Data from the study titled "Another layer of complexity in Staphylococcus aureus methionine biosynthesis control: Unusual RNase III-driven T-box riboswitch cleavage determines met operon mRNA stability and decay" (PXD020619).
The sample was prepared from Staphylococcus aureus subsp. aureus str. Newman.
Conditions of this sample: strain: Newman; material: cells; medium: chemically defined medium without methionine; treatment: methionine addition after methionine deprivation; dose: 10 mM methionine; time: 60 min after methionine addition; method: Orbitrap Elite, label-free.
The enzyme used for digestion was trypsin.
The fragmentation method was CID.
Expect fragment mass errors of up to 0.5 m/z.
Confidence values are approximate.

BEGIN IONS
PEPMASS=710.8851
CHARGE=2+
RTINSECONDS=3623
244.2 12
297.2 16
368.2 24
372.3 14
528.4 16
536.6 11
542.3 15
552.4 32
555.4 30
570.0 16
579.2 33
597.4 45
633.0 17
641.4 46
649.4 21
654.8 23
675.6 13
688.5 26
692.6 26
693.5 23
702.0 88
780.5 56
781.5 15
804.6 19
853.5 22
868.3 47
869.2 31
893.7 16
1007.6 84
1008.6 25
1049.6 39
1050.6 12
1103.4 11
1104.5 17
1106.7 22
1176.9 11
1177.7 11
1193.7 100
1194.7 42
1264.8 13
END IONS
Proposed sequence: (cam)-VASVNIMNYKPK (highly likely)
Molecular formula: C63H105N17O18S; Monoisotopic mass: 1419.7544 Da; Precursor error: +0.9 ppm; Bonds covered: 9 of 11; Measured neutral mass: 1419.756 Da
Labelled peaks:
y2: 244.2
y3: 372.3
y5: 649.4
y6: 780.5
y7: 893.7
y8: 1007.6
y9: 1106.7
y10: 1193.7
y10²⁺: 597.4
y11: 1264.8
y11²⁺: 633.0
b5: 528.4
b6: 641.4
b9: 1049.6
b3-H2O: 297.2
precursor-H2O²⁺: 702.0
y6 M+1: 781.5
y8 M+1: 1008.6
b9 M+1: 1050.6
y10 M+1: 1194.7